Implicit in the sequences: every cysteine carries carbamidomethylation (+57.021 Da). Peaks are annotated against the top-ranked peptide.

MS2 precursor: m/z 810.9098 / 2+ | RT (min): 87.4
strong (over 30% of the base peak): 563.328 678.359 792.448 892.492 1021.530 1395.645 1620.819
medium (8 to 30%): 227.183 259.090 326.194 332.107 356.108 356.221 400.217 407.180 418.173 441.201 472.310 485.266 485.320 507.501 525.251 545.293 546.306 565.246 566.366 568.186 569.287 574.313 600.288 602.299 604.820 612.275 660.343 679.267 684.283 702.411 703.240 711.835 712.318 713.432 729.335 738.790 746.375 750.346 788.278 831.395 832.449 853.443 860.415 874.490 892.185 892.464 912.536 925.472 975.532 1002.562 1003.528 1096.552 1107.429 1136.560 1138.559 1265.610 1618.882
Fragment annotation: 563.328 y4 | 678.359 y5 | 892.492 y7 | 1021.530 y8 | 1136.560 y9 | 1265.610 y10 | 356.221 b3 | 485.266 b4 | 600.288 b5 | 729.335 b6 | 546.306 y4-NH3 | 660.343 y5-H2O | 874.490 y7-H2O | 1003.528 y8-H2O | 1620.819 prec
Putative IDs: {"LLEEDETLDQFLR": 0.99}
Modified residues: none; Chemical formula: C71H113N17O26; Calculated mass: 1619.8043 Da; Precursor mass error: +0.5 ppm; Intensity explained: 44%; Backbone bonds with an ion: 6 of 12; Source protein: Fimbrin (fim1, O59945); Location: 248-260; Protein's organism: Schizosaccharomyces pombe; Measured neutral mass: 1619.805 Da

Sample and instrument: The sample under study is from Schizosaccharomyces pombe 927. The study identifies translational activators (Cbp7, Cbp8) and partners controlling Cytb and Cox1 synthesis in fission yeast mitochondria. cMyc-tagged Cbp7, Mrh5 and Ppr4 were immunoprecipitated from mitochondrial extracts, with an untagged wild type as control, and co-purifying proteins were identified by LC-MS/MS. Experimental condition: material: mitochondria; extract: anti-cMyc immunoprecipitate. Proteolysis: trypsin. The measurements were made on timsTOF Pro.